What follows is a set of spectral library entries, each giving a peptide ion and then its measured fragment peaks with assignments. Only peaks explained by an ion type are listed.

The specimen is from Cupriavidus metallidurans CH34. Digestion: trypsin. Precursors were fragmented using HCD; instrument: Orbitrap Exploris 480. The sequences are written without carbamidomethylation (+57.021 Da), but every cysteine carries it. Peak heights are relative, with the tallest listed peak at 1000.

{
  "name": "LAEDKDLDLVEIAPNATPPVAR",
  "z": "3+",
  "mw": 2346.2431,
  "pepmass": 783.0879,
  "peaks": [[175.119, 335, "y1"], [185.128, 192, "b2"], [283.140, 139, "int APN"], [461.759, 74, "y9^2"], [539.333, 409, "y5"], [556.794, 77, "b10^2"], [640.378, 169, "y6"], [711.409, 242, "y7"], [773.402, 84, "y15-NH3^2"], [825.460, 135, "y8"], [882.426, 91, "b8-H2O"], [900.438, 223, "b8"], [922.507, 1000, "y9"], [993.540, 121, "y10"], [1013.508, 441, "b9"], [1112.569, 144, "b10"], [1241.622, 253, "b11"]]
}
Confidence in the match: high